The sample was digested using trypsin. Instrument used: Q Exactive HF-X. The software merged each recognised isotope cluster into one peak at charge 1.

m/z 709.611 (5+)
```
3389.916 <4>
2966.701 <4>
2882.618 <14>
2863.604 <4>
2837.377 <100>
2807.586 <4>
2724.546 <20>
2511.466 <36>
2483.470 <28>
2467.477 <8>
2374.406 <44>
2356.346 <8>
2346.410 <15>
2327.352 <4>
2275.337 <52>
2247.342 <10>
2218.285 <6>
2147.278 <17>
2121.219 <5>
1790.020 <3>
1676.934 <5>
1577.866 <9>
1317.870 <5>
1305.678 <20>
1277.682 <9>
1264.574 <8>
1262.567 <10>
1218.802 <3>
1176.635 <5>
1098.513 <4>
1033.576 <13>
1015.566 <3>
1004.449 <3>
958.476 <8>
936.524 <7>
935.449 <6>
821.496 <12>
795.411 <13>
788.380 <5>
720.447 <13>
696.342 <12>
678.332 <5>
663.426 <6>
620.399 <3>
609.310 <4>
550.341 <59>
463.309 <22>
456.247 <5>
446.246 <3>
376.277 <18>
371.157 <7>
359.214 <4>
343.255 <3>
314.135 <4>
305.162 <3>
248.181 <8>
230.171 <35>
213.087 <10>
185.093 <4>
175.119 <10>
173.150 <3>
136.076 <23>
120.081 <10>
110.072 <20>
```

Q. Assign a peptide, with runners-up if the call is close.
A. [TMT6plex]-ESYSVYVYK[TMT6plex]VLK[TMT6plex]QVHPDTGISSK[TMT6plex], 99%

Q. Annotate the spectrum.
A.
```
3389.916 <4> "?"
2966.701 <4> "?"
2882.618 <14> "?"
2863.604 <4> "b19-18"
2837.377 <100> "?"
2807.586 <4> "b18-17"
2724.546 <20> "?"
2511.466 <36> "b15"
2483.470 <28> "a15"
2467.477 <8> "?"
2374.406 <44> "b14"
2356.346 <8> "?"
2346.410 <15> "a14"
2327.352 <4> "?"
2275.337 <52> "b13"
2247.342 <10> "a13"
2218.285 <6> "?"
2147.278 <17> "b12"
2121.219 <5> "?"
1790.020 <3> "b11"
1676.934 <5> "b10"
1577.866 <9> "b9"
1317.870 <5> "?"
1305.678 <20> "?"
1277.682 <9> "?"
1264.574 <8> "?"
1262.567 <10> "?"
1218.802 <3> "?"
1176.635 <5> "?"
1098.513 <4> "?"
1033.576 <13> "y8"
1015.566 <3> "y8-18"
1004.449 <3> "?"
958.476 <8> "b6"
936.524 <7> "y7"
935.449 <6> "?"
821.496 <12> "y6"
795.411 <13> "b5"
788.380 <5> "?"
720.447 <13> "y5"
696.342 <12> "b4"
678.332 <5> "b4-18"
663.426 <6> "y4"
620.399 <3> "internal VYK[TMT6plex]"
609.310 <4> "b3"
550.341 <59> "y3"
463.309 <22> "y2"
456.247 <5> "?"
446.246 <3> "b2"
376.277 <18> "y1"
371.157 <7> "internal PDTG"
359.214 <4> "b1"
343.255 <3> "?"
314.135 <4> "internal PDT"
305.162 <3> "?"
248.181 <8> "?"
230.171 <35> "whole tag"
213.087 <10> "internal PD"
185.093 <4> "internal PD-28"
175.119 <10> "?"
173.150 <3> "?"
136.076 <23> "immonium Y"
120.081 <10> "?"
110.072 <20> "immonium H"
```

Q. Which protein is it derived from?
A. Histone H2B type 1-D (H2BC5, P58876), residues 36 to 58 (shared; other genes: 8).

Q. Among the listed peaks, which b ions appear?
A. b1, b2, b3, b4, b5, b6, b9, b10, b11, b12, b13, b14 and b15.

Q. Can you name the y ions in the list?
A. y1, y2, y3, y4, y5, y6, y7 and y8.

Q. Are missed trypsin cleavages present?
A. 2, after K9 and K12.